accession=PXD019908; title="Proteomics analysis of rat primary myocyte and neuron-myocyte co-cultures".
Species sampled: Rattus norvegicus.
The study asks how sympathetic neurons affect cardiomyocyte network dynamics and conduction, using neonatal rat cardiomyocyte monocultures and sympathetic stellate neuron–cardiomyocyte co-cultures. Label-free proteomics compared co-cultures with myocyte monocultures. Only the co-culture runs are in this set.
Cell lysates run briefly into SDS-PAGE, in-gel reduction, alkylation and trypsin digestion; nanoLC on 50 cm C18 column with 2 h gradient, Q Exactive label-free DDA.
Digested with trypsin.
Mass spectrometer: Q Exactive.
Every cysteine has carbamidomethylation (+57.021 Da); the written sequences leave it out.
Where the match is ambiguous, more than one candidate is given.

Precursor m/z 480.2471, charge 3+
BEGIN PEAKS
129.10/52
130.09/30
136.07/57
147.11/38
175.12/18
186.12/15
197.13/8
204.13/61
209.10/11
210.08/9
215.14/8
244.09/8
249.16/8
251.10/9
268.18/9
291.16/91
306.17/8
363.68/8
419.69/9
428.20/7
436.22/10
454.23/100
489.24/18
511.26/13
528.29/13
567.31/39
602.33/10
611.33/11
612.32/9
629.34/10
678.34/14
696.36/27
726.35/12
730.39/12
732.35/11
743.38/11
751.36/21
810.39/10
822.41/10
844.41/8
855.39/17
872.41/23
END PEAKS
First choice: KRENTNEIYSGK (firm)
PTMs: none | Theoretical neutral mass: 1437.7212 Da | Error: -1.2 ppm | Protein match: Integrin beta-1 (Itgb1, P49134) | Position in protein: 541-552 | Residues whose order the peaks leave open: K1-N4
Peak identities:
454.23 y4
291.16 y3
204.13 y2
136.07 imm. Y
129.10 y1-18
567.31 y5
147.11 y1
130.09 y1-17
696.36 y6
872.41 b7
855.39 b7-17
186.12 y2-18
678.34 y6-18
528.29 b4
511.26 b4-17
726.35 b6-17
743.38 b6
611.33 b5-18
436.22 y4-18
810.39 y7
629.34 b5
251.10 internal YS
612.32 b5-17
268.18 b2-17
306.17 b5-18^2
244.09 internal EN
363.68 b6-17^2
428.20 b7-17^2